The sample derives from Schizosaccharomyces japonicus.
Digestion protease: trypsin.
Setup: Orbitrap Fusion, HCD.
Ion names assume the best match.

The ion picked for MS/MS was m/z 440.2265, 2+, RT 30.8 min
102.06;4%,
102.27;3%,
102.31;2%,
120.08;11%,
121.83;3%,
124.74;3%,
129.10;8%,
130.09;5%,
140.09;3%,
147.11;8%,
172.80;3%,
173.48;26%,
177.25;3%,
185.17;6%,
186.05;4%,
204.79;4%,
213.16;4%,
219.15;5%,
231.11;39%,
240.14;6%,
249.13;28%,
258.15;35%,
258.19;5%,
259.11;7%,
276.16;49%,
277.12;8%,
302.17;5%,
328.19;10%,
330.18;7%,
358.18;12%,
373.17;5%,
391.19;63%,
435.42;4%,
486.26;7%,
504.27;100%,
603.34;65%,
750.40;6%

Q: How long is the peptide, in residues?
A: 7 residues.

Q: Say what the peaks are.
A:
147.11	y1
276.16	y2
391.19	y3
504.27	y4
603.34	y5
302.17	y5^2
750.40	y6
277.12	b2
129.10	y1-H2O
130.09	y1-NH3
258.15	y2-H2O
373.17	y3-H2O
486.26	y4-H2O
259.11	b2-H2O
358.18	b3-H2O
102.06	a1
249.13	a2
185.17	internal VL-CO
213.16	internal VL
328.19	internal VLD
120.08	imm(F)

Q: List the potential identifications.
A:
#1 EFVLDEK (very strong)